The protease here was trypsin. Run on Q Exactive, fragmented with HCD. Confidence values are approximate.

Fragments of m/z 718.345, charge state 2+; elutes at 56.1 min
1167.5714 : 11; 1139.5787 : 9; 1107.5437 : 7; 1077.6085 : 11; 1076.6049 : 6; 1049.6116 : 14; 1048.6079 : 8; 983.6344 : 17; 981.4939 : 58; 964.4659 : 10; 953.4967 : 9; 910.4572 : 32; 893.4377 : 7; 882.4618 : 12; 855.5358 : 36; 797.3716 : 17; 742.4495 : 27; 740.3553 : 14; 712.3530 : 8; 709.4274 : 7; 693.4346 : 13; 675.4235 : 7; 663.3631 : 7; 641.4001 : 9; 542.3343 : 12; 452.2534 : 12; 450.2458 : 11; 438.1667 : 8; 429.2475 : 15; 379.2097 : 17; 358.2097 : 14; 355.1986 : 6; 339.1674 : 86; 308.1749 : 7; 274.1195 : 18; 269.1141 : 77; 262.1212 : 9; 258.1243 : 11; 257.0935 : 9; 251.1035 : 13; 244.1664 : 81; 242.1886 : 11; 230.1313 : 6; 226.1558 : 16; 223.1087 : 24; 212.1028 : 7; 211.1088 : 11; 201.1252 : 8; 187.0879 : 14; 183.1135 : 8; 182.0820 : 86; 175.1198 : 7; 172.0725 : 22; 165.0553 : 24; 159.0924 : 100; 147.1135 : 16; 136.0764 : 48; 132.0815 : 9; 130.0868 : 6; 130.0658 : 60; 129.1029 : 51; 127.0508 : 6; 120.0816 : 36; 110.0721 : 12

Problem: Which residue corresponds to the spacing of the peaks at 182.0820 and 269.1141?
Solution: Observed 87.0321, residue mass 87.0320, matched to serine (S).

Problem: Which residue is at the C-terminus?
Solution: Y (tyrosine).

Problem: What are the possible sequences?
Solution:
  GNFNVAHGLAWSY | confident

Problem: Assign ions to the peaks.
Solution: 159.0924 imm. W, 182.0820 y1, 269.1141 y2, 981.4939 b10, 136.0764 imm. Y, 120.0816 imm. F, 910.4572 b9, 172.0725 b2, 274.1195 internal-WS, 797.3716 b8, 379.2097 internal-AHGL, 740.3553 b7, 251.1035 y2-H2O, 110.0721 imm. H, 882.4618 a9, 258.1243 internal-AW, 1167.5714 b11, 964.4659 b10-NH3, 262.1212 internal-NF, 1139.5787 a11, 953.4967 a10, 712.3530 a7, 308.1749 internal-VAH, 893.4377 b9-NH3, 230.1313 internal-AW-CO

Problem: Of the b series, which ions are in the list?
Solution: b2, b7, b8, b9, b10 and b11.